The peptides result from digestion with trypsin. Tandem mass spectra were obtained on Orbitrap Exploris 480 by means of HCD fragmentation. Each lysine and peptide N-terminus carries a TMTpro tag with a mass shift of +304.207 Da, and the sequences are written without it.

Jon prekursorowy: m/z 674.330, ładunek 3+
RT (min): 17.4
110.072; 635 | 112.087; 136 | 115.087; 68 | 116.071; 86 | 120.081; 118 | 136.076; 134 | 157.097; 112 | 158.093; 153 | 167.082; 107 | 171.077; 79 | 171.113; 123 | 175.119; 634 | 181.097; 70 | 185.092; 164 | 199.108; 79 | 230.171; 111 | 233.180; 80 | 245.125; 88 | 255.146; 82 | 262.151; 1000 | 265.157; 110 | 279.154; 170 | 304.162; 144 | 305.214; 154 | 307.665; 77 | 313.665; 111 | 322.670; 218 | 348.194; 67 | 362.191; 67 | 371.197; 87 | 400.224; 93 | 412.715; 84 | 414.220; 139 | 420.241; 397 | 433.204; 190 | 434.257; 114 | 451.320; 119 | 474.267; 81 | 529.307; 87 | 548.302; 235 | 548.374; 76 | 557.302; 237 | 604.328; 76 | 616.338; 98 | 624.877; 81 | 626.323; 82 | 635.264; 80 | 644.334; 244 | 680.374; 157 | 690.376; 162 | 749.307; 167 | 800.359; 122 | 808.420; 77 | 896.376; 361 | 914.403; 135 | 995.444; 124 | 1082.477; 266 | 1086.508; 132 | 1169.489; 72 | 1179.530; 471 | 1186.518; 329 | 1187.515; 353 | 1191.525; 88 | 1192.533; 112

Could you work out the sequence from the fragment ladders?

With a charge of 3+, the precursor at m/z 674.330 amounts to 2019.968 Da as a neutral molecule.

Take water plus a proton (19.018) as the start and read the y series from the C-terminus:
y1 175.119: +156.101 = R
y2 304.162: +129.043 = E
y3 433.204: +129.042 = E
y5 635.264: +202.060 = maybe A + M, or C + V, or D + S; order not shown
y6 749.307: +114.043 = N
y7 896.376: +147.069 = F
y8 995.444: +99.068 = V
y9 1082.477: +87.033 = S
y10 1179.530: +97.053 = P
The whole peptide (MH+) lies 841.45 above the last y ion, matching a gap of unknown composition

b series read N-terminus first; origin at a proton (1.007):
b1 420.241: +419.234 = D with the terminal +304.21
b2 557.302: +137.061 = H
b3 644.334: +87.032 = S

Between the cleavages of b 644.334 and y 1179.530, by the precursor mass: 198.12 = maybe P + T, or V + V; order not shown

So far the sequence reads DHS[198.12]PSVFN[202.060]EER, with masses in place of the unread parts.

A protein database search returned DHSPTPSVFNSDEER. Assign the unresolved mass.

PT accounts for the 198.12 gap (calc. 198.100).
SD accounts for the 202.060 gap (calc. 202.059).
Its calculated mass is 2019.946 Da, and the precursor gives 2019.968.

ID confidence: probable, 90%
Assignments:
ion	m/z
y1	175.119
y2	304.162
y3	433.204
y5	635.264
y6	749.307
y7	896.376
y8	995.444
y9	1082.477
y10	1179.530
b1	420.241
b2	557.302
b2++	279.154
b3	644.334
b3++	322.670
b4++	371.197
y1-NH3	158.093
b3-H2O	626.323
b3-H2O++	313.665
b4-H2O++	362.191
b5-H2O++	412.715
a2	529.307
a3	616.338
int SP-CO	157.097
int SP-H2O	167.082
int PT-CO	171.113
int PT-H2O	181.097
int SP	185.092
int PT	199.108
Imm-H	110.072
Imm-R-NH3	112.087
Imm-F	120.081
intact tag	305.214
Likely interfering peptide: ENPYYDSR (2+, m/z 674.33): y2 262.151, b2 548.302, y6 800.359, b4 808.420, y7 914.403, b6 1086.508